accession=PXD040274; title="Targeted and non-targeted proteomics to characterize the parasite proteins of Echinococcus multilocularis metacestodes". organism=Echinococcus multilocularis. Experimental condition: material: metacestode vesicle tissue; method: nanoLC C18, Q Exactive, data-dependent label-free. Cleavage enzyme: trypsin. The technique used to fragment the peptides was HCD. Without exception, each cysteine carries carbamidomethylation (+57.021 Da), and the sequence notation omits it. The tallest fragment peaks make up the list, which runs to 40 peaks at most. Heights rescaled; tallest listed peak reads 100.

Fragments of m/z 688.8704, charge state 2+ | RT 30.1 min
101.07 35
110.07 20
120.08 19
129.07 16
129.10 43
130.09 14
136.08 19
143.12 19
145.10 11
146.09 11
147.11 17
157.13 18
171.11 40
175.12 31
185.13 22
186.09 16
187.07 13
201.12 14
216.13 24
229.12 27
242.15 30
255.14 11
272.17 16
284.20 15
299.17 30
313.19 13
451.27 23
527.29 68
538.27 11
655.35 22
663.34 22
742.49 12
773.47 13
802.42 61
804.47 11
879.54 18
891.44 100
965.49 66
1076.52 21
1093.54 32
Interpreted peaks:
y(1) +R	175.12
y(2) +P	272.17
y(5) +PSA	527.29
y(6) +Q	655.35
y(7) +F	802.42
y(8) +Y	965.49
y(9) +Q	1093.54
b(2) +VA	171.11
b(3) +I	284.20
y(2)-NH3	255.14
y(9)-NH3	1076.52
y(9)-H2O(2+)	538.27
a(2)	143.12
int. AI-CO	157.13
int. AI	185.13
int. IQ	242.15
int. AIQ	313.19
imm(Q)	101.07
imm(F)	120.08
imm(Y)	136.08
Putative IDs:
1. VAIQYFQPSAPR: near certain
Chemical formula: C64H97N17O17
Monoisotopic mass: 1375.7248 Da
Error: +1.0 ppm
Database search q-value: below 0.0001
Protein: mRNA export protein rae1 (EmuJ_000796200, A0A068Y6G8)
Organism: Echinococcus multilocularis